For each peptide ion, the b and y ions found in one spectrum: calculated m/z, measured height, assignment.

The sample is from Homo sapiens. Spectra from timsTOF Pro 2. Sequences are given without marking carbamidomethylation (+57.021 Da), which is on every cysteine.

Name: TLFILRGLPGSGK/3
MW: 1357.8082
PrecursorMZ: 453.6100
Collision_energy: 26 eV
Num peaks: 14
291.17 53 y(3)
348.19 46 y(4)
445.24 40 y(5)
475.29 45 b(4)
499.31 53 y(10)^2
572.85 99 y(11)^2
588.38 32 b(5)
615.35 21 y(7)
629.39 100 y(12)^2
771.45 28 y(8)
801.50 27 b(7)
884.53 17 y(9)
914.58 32 b(8)
997.62 12 y(10)

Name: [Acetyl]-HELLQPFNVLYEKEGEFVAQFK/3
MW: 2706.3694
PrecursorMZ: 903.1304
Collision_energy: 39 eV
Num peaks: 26
294.18 79 y(2)
309.12 95 b(2)
370.21 77 y(6)^2
422.20 98 b(3)
422.24 63 y(3)
493.28 64 y(4)
535.29 70 b(4)
560.79 56 b(9)^2
592.35 57 y(5)
663.35 79 b(5)
739.41 27 y(6)
868.46 81 y(7)
891.96 48 b(14)^2
907.47 61 b(7)
925.48 44 y(8)
974.50 100 y(16)^2
1023.02 72 y(17)^2
1054.52 48 y(9)
1087.05 70 y(18)^2
1120.58 27 b(9)
1143.58 74 b(19)^2
1143.59 83 y(19)^2
1182.62 42 y(10)
1200.14 89 y(20)^2
1264.66 62 y(21)^2
1396.73 69 b(11)

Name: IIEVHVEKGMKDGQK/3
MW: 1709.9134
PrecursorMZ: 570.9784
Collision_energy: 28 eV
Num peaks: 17
227.18 34 b(2)
332.19 47 y(3)
356.22 40 b(3)
382.19 48 y(7)^2
446.24 47 y(8)^2
447.22 44 y(4)
560.29 46 y(10)^2
575.31 44 y(5)
592.35 48 b(5)
628.82 100 y(11)^2
678.36 49 y(12)^2
690.37 54 b(12)^2
742.88 70 y(13)^2
799.42 70 y(14)^2
820.46 37 b(7)
891.47 33 y(8)
1256.64 19 y(11)

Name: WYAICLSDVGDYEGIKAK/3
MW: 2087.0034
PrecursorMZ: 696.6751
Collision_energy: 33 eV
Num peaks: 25
346.24 40 y(3)
350.15 35 b(2)
404.73 40 y(7)^2
421.19 100 b(3)
459.33 33 y(4)
462.25 15 y(8)^2
490.76 51 y(9)^2
516.35 92 y(5)
540.29 47 y(10)^2
641.32 63 y(12)^2
645.39 46 y(6)
694.30 47 b(5)
697.86 40 y(13)^2
777.88 52 y(14)^2
808.46 48 y(7)
834.42 42 y(15)^2
869.94 47 y(16)^2
923.48 25 y(8)
951.47 77 y(17)^2
980.50 50 y(9)
1009.44 4 b(8)
1079.57 35 y(10)
1194.60 32 y(11)
1281.63 29 y(12)
1394.72 17 y(13)

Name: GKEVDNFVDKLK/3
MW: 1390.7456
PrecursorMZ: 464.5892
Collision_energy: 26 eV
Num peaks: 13
260.20 60 y(2)
315.17 55 b(3)
322.16 100 b(6)^2
388.29 42 y(3)
503.32 79 y(4)
529.26 73 b(5)
602.39 50 y(5)
603.82 68 y(10)^2
643.30 53 b(6)
749.46 44 y(6)
790.37 31 b(7)
978.53 26 y(8)
1004.47 44 b(9)

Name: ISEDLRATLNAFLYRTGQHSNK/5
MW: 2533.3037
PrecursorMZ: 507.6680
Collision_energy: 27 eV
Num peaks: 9
545.77 97 y(9)^2
557.30 47 b(10)^2
602.32 80 y(10)^2
675.85 84 y(11)^2
711.37 100 y(12)^2
768.39 98 y(13)^2
804.43 32 b(14)^2
824.93 95 y(14)^2
886.46 56 b(8)

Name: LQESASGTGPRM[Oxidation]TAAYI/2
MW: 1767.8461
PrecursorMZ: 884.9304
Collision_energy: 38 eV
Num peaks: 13
616.29 53 b(6)
673.32 62 b(7)
685.32 100 y(6)
774.36 83 b(8)
831.38 98 b(9)
841.42 41 y(7)
938.48 60 y(8)
995.50 78 y(9)
1096.55 72 y(10)
1240.60 70 y(12)
1398.67 69 y(14)
1474.70 10 b(15)
1527.71 53 y(15)

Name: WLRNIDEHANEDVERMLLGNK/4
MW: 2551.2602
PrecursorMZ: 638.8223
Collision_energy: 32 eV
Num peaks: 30
261.16 29 y(2)
318.18 31 y(3)
399.72 34 b(6)^2
416.25 28 y(7)^2
456.27 9 b(3)
530.30 46 y(9)^2
532.77 28 b(8)^2
568.29 45 b(9)^2
570.31 18 b(4)
587.82 34 y(10)^2
652.34 39 y(11)^2
675.39 16 y(6)
683.40 33 b(5)
689.83 23 b(11)^2
709.36 60 y(12)^2
744.88 60 y(13)^2
747.34 66 b(12)^2
796.88 23 b(13)^2
798.43 100 b(6)
813.41 12 y(14)^2
831.49 10 y(7)
877.93 18 y(15)^2
927.47 48 b(7)
939.45 23 b(15)^2
960.53 23 y(8)
1049.01 15 y(18)^2
1061.51 7 b(17)^2
1146.56 13 b(19)^2
1303.67 20 y(11)
1378.65 9 b(11)

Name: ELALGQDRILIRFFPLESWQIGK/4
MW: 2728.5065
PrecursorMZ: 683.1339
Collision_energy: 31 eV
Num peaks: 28
204.13 19 y(2)
243.13 33 b(2)
314.17 30 b(3)
317.22 28 y(3)
424.22 22 y(7)^2
427.26 22 b(4)
445.28 42 y(4)
529.29 20 y(9)^2
612.34 32 b(6)
631.36 51 y(5)
718.39 100 y(6)
754.41 26 y(12)^2
810.95 16 y(13)^2
836.98 39 b(14)^2
847.43 94 y(7)
867.49 71 y(14)^2
885.51 34 b(15)^2
924.03 7 y(15)^2
942.05 30 b(16)^2
960.51 7 y(8)
1002.08 20 y(16)^2
1006.57 34 b(17)^2
1050.09 24 b(18)^2
1057.57 19 y(9)
1059.60 9 y(17)^2
1143.13 5 b(19)^2
1204.64 11 y(10)
1351.70 18 y(11)